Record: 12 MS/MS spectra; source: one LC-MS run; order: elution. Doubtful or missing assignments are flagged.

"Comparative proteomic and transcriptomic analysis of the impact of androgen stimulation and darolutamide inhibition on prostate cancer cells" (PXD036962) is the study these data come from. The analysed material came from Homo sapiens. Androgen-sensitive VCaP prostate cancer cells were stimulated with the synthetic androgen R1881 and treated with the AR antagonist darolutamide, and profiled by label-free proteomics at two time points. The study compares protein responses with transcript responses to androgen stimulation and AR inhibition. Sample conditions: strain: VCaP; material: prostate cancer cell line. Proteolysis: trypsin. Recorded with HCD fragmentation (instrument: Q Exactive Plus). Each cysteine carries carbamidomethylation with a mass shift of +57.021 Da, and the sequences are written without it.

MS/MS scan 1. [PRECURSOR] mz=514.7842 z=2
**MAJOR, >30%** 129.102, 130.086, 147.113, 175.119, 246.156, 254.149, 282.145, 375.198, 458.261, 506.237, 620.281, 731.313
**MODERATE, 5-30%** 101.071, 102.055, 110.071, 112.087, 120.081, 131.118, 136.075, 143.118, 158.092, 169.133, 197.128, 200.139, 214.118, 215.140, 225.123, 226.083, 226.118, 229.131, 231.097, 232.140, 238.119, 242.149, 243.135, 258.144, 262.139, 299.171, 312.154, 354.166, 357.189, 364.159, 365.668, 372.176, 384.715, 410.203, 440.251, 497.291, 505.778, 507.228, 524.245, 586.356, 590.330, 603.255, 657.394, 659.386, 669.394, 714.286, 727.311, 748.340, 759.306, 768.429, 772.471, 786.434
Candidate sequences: {"(fo)-LTEAKPVDK": 0.90}
Backbone bonds with an ion: 6 of 8 | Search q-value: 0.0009 | Organism: Homo sapiens | Precursor neutral mass: 1027.554 Da
Explained peaks: {"102.055": "imm(E)", "129.102": "y1-H2O", "130.086": "y1-NH3", "147.113": "y1", "215.140": "a2", "225.123": "b2-H2O", "243.135": "b2", "262.139": "y2", "312.154": "int. PVD", "354.166": "b3-H2O", "372.176": "b3", "384.715": "y7-H2O++", "440.251": "y4-H2O", "458.261": "y4", "505.778": "precursor-H2O++", "586.356": "y5", "657.394": "y6", "768.429": "y7-H2O", "786.434": "y7"}

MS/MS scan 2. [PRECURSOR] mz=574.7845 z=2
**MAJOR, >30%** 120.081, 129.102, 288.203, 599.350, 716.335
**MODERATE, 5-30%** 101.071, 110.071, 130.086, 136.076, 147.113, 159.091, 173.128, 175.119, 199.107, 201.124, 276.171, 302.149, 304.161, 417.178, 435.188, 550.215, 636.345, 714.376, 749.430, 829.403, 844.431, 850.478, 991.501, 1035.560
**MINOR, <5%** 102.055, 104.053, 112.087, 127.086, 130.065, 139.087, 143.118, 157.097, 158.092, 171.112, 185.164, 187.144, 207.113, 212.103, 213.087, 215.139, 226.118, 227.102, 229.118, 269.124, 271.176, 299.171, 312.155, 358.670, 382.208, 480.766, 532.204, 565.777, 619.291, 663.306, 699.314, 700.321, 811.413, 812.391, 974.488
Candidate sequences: {"(fo)-YKDDPVDLR": 0.90}
Backbone bonds with an ion: 5 of 8 | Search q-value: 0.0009 | Organism: Homo sapiens | Precursor neutral mass: 1147.554 Da
Explained peaks: {"112.087": "imm(R-NH3)", "136.076": "imm(Y)", "158.092": "y1-NH3", "175.119": "y1", "271.176": "y2-NH3", "288.203": "y2", "302.149": "b2-H2O", "312.155": "int. DPV", "417.178": "b3-H2O", "435.188": "b3", "532.204": "b4-H2O", "550.215": "b4", "565.777": "precursor-H2O++", "599.350": "y5", "714.376": "y6", "829.403": "y7"}

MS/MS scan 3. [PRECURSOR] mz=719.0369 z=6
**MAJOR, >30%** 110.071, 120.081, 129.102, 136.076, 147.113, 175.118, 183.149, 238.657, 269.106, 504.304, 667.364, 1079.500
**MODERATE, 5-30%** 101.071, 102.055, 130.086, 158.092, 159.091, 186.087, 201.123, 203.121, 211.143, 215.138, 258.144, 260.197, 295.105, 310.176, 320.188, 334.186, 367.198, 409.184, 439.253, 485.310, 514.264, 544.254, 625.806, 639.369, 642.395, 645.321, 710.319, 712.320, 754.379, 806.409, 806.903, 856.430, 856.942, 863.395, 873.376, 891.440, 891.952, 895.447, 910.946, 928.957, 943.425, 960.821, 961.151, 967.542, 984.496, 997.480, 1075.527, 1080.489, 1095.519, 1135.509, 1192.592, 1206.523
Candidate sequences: {"LRPHYPLM(ox)PTRPVPSYIQRPDYADHPLGMSESEQALK at M+3": 0.85, "other": 0.15}
Backbone bonds with an ion: 10 of 36 | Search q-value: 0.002 | Organism: Homo sapiens | Precursor neutral mass: 4308.178 Da (M+3 peak)
Explained peaks: {"101.071": "imm(Q)", "102.055": "imm(E)", "110.071": "imm(H)", "129.102": "y1-H2O", "130.086": "y1-NH3", "136.076": "imm(Y)", "147.113": "y1", "175.118": "b3-H2O++", "260.197": "y2", "334.186": "b5++", "439.253": "b7++", "504.304": "b4", "639.369": "a5", "645.321": "y12++", "667.364": "b5", "891.440": "y8", "960.821": "b24+++", "961.151": "b24+++ 13C", "1079.500": "y10", "1192.592": "y11"}

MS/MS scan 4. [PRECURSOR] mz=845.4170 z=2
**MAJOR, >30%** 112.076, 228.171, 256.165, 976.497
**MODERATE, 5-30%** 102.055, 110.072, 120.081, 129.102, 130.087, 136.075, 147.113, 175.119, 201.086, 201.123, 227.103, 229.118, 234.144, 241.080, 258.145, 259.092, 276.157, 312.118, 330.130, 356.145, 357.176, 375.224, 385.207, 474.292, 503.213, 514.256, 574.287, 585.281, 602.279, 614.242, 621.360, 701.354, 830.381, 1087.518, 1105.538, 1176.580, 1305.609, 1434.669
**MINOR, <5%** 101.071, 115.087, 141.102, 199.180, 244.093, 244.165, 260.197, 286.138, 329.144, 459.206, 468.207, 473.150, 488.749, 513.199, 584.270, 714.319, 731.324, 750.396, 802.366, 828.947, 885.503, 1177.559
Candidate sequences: {"K(fo)VEEAEPEEFVVEK": 0.90}
Backbone bonds with an ion: 11 of 13 | Organism: Homo sapiens | Precursor neutral mass: 1688.819 Da
Explained peaks: {"102.055": "imm(E)", "120.081": "imm(F)", "129.102": "a1", "130.087": "y1-NH3", "147.113": "y1", "201.086": "int. EA", "201.123": "int. VE-CO", "227.103": "int. EP", "228.171": "a2", "229.118": "int. VE", "241.080": "int. EE-H2O", "256.165": "b2", "258.145": "y2-H2O", "259.092": "int. EE", "276.157": "y2", "312.118": "int. EEA-H2O", "330.130": "int. EEA", "356.145": "int. EPE", "375.224": "y3", "385.207": "b3", "474.292": "y4", "488.749": "y8++", "503.213": "int. PEEF", "514.256": "b4", "585.281": "b5", "602.279": "int. PEEFV", "621.360": "y5", "701.354": "int. PEEFVV", "714.319": "b6", "750.396": "y6", "976.497": "y8", "1087.518": "y9-H2O", "1105.538": "y9", "1176.580": "y10", "1305.609": "y11", "1434.669": "y12"}

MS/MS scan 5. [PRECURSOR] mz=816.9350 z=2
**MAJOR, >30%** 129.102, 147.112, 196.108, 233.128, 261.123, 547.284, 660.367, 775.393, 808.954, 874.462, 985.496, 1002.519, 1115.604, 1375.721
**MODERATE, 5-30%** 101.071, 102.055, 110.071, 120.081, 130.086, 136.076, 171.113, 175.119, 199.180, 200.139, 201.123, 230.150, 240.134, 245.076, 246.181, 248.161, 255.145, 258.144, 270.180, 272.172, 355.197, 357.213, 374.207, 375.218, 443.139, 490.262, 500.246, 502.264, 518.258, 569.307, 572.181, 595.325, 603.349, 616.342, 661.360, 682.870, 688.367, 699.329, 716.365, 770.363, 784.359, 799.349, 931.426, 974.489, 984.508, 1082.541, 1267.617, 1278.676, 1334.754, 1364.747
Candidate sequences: {"(fo)-TKPYIQVDIGGGQTK": 0.55, "TK(fo)PYIQVDIGGGQTK": 0.35}
Localization is not certain.
Organism: Homo sapiens | Precursor neutral mass: 1631.855 Da
Explained peaks under the best match: {"101.071": "imm(Q)", "102.055": "a1", "129.102": "y1-H2O", "130.086": "y1-NH3", "136.076": "imm(Y)", "147.112": "y1", "171.113": "int. IG", "230.150": "a2", "233.128": "int. PY-CO", "240.134": "b2-H2O", "248.161": "y2", "258.144": "b2", "261.123": "int. PY", "355.197": "b3", "374.207": "int. PYI", "490.262": "y5", "500.246": "b4-H2O", "502.264": "int. PYIQ", "518.258": "b4", "547.284": "y6", "660.367": "y7", "688.367": "y13++", "716.365": "int. PYIQVD", "775.393": "y8", "874.462": "y9", "984.508": "y10-H2O", "985.496": "y10-NH3", "1002.519": "y10", "1115.604": "y11", "1278.676": "y12", "1375.721": "y13"}

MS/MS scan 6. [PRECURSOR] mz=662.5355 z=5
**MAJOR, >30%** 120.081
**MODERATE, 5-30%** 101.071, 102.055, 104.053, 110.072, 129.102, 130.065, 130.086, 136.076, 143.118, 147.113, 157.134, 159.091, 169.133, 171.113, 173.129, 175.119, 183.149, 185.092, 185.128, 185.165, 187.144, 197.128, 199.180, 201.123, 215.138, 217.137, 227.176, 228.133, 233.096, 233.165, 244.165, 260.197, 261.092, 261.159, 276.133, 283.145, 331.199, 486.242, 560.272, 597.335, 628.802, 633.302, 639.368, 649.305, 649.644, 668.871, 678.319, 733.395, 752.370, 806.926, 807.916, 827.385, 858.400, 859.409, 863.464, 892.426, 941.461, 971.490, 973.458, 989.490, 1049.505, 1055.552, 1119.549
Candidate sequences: {"QESYLGPTLFLLGGNSQFVHPSHHPEIM(ox)R at M+1": 0.75, "other": 0.25}
Precursor neutral mass: 3307.641 Da (M+1 peak)
Explained peaks: {"101.071": "a1", "102.055": "imm(E)", "104.053": "imm(M)", "110.072": "imm(H)", "120.081": "imm(F)", "136.076": "imm(Y)", "175.119": "y1", "228.133": "int. LGG", "560.272": "y9++", "597.335": "y5-CH4SO", "628.802": "y10++", "649.305": "y17+++", "649.644": "y17+++ 13C", "678.319": "b6", "858.400": "b8-H2O", "859.409": "y14++", "941.461": "y17-CH4SO++", "971.490": "b9-H2O", "973.458": "y17++", "989.490": "b9", "1119.549": "y9"}

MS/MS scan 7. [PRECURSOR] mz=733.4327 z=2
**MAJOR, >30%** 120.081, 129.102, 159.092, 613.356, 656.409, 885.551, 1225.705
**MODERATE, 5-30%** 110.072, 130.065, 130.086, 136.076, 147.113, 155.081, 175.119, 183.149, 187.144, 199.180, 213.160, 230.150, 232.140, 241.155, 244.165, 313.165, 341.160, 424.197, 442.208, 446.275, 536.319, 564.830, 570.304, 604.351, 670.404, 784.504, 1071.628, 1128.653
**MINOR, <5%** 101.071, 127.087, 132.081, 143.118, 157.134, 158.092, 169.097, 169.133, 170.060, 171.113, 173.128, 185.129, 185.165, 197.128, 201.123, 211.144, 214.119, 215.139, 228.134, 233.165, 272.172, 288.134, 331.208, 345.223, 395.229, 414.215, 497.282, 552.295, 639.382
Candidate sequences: {"(fo)-LVPGWTKPITIGR": 0.85, "other": 0.15}
Backbone bonds with an ion: 10 of 12 | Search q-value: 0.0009 | Organism: Homo sapiens | Precursor neutral mass: 1464.851 Da
Explained peaks: {"127.087": "int. PG-CO", "143.118": "int. IG-CO", "155.081": "int. PG", "158.092": "y1-NH3", "159.092": "imm(W)", "169.133": "int. VP-CO", "171.113": "int. IG", "175.119": "y1", "183.149": "int. PI-CO", "187.144": "int. IT-CO", "197.128": "int. VP", "211.144": "int. PI", "213.160": "a2", "215.139": "int. IT", "230.150": "int. TK", "232.140": "y2", "241.155": "b2", "288.134": "int. WT", "341.160": "int. PGW", "345.223": "y3", "395.229": "b4", "442.208": "int. PGWT", "446.275": "y4", "536.319": "y9++", "564.830": "y10++", "570.304": "int. PGWTK", "604.351": "y11-H2O++", "613.356": "y11++", "639.382": "y6-NH3", "656.409": "y6", "784.504": "y7", "885.551": "y8", "1071.628": "y9", "1128.653": "y10", "1225.705": "y11"}

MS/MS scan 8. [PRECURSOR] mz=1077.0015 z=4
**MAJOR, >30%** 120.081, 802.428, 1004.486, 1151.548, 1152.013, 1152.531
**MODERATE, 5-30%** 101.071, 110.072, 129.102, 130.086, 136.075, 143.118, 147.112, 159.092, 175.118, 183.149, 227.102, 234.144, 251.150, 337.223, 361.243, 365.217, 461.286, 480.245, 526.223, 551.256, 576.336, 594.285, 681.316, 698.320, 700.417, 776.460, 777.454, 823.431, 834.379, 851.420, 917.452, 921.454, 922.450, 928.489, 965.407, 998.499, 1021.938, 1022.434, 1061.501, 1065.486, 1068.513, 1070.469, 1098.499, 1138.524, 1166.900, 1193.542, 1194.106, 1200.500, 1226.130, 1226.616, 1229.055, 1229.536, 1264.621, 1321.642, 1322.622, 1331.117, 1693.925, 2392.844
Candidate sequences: {"KYVGFDSWDMYNVGEHNLFPGPIDNSGLFSDPESQTLK at M+1": 0.45, "KYVGFDSWDMYNVGEHNLFPGPIDN(deam)SGLFSDPESQTLK": 0.35, "KYVGFDSWDMYN(deam)VGEHNLFPGPIDNSGLFSDPESQTLK": 0.05}
A deamidated peptide is hard to tell from a heavier isotope of the unmodified one.
Organism: Homo sapiens | Precursor neutral mass: 4303.977 Da (M+1 peak)
Explained peaks under the best match: {"101.071": "imm(Q)", "110.072": "imm(H)", "120.081": "imm(F)", "129.102": "y1-H2O", "130.086": "y1-NH3", "136.075": "imm(Y)", "147.112": "y1", "159.092": "imm(W)", "227.102": "int. PE", "361.243": "y3", "365.217": "int. PGPI", "480.245": "int. PGPID", "576.336": "y5", "594.285": "int. PGPIDN", "802.428": "y7", "917.452": "y8", "1004.486": "y9", "1021.938": "b17++", "1022.434": "b17++ 13C", "1098.499": "b9", "1151.548": "y10", "1152.013": "b19++", "1229.055": "b21++", "1229.536": "b10", "1264.621": "y11", "1321.642": "y12"}

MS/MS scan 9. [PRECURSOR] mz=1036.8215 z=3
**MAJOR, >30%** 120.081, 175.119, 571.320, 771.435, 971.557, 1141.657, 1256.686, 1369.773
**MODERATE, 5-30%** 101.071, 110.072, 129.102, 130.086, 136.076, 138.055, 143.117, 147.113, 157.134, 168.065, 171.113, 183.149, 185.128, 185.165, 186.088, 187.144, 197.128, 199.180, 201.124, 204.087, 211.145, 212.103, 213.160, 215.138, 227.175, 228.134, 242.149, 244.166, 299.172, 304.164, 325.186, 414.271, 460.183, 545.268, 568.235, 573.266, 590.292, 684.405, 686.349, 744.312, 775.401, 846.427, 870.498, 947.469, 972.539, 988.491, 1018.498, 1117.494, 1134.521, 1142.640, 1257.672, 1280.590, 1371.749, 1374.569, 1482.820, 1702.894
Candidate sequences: {"KAM(ox)EEFFSDSGELVQIMMATANENLSAK at M+1": 0.85, "other": 0.15}
Backbone bonds with an ion: 8 of 27 | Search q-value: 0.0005 | Organism: Homo sapiens | Precursor neutral mass: 3107.443 Da (M+1 peak)
Explained peaks: {"101.071": "imm(Q)", "120.081": "imm(F)", "129.102": "y1-H2O", "130.086": "y1-NH3", "147.113": "y1", "201.124": "y2-NH3", "744.312": "b13++", "775.401": "y7", "846.427": "y8", "947.469": "y9", "1018.498": "y10", "1280.590": "y12", "1374.569": "b12"}

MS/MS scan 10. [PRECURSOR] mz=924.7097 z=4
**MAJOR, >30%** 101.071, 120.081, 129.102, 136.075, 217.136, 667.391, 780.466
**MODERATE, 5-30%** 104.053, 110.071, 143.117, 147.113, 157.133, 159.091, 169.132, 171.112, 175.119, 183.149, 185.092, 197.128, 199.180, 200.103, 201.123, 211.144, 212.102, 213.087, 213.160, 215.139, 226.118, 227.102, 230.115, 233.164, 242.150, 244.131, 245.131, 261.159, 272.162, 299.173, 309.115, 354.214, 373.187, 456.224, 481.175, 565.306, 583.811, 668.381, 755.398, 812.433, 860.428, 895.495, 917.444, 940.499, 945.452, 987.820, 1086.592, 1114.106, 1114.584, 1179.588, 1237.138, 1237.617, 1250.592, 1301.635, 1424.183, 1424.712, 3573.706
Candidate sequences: {"MIQTNFIDMENMFDLLKEETEVKDLPGAGPLR at M+1": 0.35, "MIQTNFIDMEN(deam)MFDLLKEETEVKDLPGAGPLR": 0.35, "MIQTN(deam)FIDMENMFDLLKEETEVKDLPGAGPLR": 0.05, "other": 0.25}
Precursor neutral mass: 3694.810 Da (M+1 peak)
Explained peaks under the best match: {"101.071": "imm(Q)", "104.053": "imm(M)", "120.081": "imm(F)", "175.119": "y1", "217.136": "a2", "226.118": "int. PGA", "245.131": "b2", "373.187": "b3", "456.224": "b4-H2O", "667.391": "y7", "780.466": "y8", "895.495": "y9", "945.452": "b8-H2O", "1114.106": "y20++", "1424.183": "y25++"}

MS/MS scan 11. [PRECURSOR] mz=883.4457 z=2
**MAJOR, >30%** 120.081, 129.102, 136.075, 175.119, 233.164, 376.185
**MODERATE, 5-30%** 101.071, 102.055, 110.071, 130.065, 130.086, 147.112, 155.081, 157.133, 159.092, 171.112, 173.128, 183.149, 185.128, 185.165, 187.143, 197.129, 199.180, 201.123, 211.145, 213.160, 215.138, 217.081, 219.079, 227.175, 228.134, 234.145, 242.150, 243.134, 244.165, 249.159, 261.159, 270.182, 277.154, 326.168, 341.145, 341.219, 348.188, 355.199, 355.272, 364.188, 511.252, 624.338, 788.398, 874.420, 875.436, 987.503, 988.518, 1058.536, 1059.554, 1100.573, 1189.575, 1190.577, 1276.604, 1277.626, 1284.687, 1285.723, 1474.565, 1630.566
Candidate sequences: {"LFDISMAISYLYNSK at M+1": 0.99}
Backbone bonds with an ion: 12 of 14 | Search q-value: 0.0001 | Organism: Homo sapiens | Precursor neutral mass: 1764.877 Da (M+1 peak)
Explained peaks: {"120.081": "imm(F)", "129.102": "y1-H2O", "130.086": "y1-NH3", "136.075": "imm(Y)", "147.112": "y1", "157.133": "int. AI-CO", "173.128": "int. IS-CO", "185.128": "int. AI", "201.123": "int. IS", "219.079": "int. SM", "233.164": "a2", "234.145": "y2", "249.159": "int. YL-CO", "261.159": "b2", "277.154": "int. YL", "348.188": "y3", "364.188": "int. ISY", "376.185": "b3", "511.252": "y4", "624.338": "y5", "874.420": "y7", "987.503": "y8", "1058.536": "y9", "1189.575": "y10", "1190.577": "y10 13C", "1276.604": "y11"}

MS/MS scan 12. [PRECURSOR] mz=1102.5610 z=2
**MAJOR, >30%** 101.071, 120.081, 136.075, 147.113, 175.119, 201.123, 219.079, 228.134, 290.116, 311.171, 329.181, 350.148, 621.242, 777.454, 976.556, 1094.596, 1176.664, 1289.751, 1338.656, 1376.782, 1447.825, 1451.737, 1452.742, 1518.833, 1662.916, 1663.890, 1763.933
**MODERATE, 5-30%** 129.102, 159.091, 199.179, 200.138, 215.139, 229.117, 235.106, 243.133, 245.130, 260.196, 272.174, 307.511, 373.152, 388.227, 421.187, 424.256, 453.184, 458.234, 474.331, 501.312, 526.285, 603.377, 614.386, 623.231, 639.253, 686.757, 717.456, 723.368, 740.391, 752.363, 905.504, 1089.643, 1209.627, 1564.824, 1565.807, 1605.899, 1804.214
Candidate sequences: {"SMAYWILEDYSGALETLIK at M+1": 0.99}
Backbone bonds with an ion: 12 of 18 | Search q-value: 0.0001 | Organism: Homo sapiens | Precursor neutral mass: 2203.107 Da (M+1 peak)
Explained peaks: {"129.102": "y1-H2O", "136.075": "imm(Y)", "147.113": "y1", "159.091": "imm(W)", "219.079": "b2", "260.196": "y2", "290.116": "b3", "329.181": "int. SGAL", "421.187": "int. AYW", "453.184": "b4", "474.331": "y4", "603.377": "y5", "621.242": "b5-H2O", "639.253": "b5", "1094.596": "y10", "1209.627": "y11", "1338.656": "y12", "1451.737": "y13", "1452.742": "y13 13C", "1564.824": "y14"}